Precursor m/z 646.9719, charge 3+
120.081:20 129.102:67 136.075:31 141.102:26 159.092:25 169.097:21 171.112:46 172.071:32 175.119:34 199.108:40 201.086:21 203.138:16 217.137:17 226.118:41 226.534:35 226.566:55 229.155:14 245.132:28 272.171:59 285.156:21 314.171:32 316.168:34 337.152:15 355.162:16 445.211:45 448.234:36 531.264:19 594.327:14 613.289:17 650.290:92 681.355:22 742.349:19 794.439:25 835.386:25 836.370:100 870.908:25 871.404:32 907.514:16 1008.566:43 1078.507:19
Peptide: TPAGEYLENKWSDIC(+57.02)R, probability 99%
Modifications: carbamidomethylation on C15
Elemental formula: C84H127N23O28S
Calculated monoisotopic mass: 1937.8942 Da
Matched intensity: 46%
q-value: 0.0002
Protein's organism: Fervidobacterium changbaicum
Order taken from the database: G4-E5, Y6-E8, N9-K10, S12-D13, I14-C15
Marked peaks:
m/z 136.075: immonium Y
m/z 159.092: immonium W
m/z 171.112: a2
m/z 175.119: y1
m/z 199.108: b2
m/z 226.118: int. PAG
m/z 355.162: int. PAGE
m/z 448.234: y3
m/z 613.289: y15+++
m/z 650.290: y5
m/z 742.349: y11++
m/z 835.386: y13++
m/z 836.370: y6
m/z 870.908: y14++
m/z 871.404: y14++ 13C
m/z 1078.507: y8

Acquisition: The sample derives from Fervidobacterium changbaicum. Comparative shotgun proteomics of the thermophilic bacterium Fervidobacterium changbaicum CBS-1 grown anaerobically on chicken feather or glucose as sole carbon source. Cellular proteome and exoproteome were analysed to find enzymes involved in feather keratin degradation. Peptides were generated by digestion with trypsin. The instrument used was Orbitrap Exploris 480.